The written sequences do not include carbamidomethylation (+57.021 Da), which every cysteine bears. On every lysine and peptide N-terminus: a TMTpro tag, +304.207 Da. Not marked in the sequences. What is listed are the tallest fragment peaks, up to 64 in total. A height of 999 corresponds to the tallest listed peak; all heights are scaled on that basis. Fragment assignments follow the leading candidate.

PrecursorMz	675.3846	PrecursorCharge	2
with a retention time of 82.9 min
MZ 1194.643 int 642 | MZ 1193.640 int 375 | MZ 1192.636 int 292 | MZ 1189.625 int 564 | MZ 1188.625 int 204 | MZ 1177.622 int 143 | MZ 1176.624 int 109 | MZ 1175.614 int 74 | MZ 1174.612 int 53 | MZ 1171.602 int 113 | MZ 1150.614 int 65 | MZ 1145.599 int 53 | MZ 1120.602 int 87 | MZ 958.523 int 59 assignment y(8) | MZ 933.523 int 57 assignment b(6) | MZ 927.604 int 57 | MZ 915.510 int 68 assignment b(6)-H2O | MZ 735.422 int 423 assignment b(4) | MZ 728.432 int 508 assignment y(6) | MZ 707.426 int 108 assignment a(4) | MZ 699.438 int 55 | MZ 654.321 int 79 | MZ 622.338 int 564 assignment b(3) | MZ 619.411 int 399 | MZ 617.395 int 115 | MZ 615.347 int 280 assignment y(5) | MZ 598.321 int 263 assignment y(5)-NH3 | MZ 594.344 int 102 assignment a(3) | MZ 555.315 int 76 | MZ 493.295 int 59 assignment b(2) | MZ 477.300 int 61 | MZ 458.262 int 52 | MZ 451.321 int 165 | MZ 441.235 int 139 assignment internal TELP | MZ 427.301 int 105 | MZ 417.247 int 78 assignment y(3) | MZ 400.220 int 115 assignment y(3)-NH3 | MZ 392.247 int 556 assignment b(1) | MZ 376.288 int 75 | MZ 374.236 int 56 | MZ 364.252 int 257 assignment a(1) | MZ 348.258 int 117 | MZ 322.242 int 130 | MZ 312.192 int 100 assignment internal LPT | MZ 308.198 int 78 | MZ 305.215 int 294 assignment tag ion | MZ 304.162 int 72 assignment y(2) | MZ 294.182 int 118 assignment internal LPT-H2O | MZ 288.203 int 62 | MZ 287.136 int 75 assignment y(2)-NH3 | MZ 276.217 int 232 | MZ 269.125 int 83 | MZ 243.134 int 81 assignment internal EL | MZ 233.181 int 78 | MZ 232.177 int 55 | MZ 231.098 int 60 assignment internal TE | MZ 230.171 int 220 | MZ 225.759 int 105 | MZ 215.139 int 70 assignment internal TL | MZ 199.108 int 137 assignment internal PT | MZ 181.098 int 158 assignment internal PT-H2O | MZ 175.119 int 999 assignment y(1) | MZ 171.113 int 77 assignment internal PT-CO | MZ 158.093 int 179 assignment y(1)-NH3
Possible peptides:
#1 STELPTLER (very high)
Modifications: only the fixed ones
Chemical formula: C52[13C]7H101N13[15N]2O20
Calculated mass: 1348.7523 Da
Backbone bonds with an ion: 7 of 8
Source protein: Threonine--tRNA ligase, mitochondrial (Tars2, Q68FW7)

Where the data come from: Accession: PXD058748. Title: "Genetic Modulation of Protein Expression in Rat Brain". The sample under study is from Rattus norvegicus. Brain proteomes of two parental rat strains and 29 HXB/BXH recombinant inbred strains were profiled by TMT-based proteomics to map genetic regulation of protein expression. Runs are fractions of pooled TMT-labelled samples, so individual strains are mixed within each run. Sample details: material: whole brain. Proteolysis: trypsin. The fragmentation method was HCD, and the measurements were made on Orbitrap Fusion.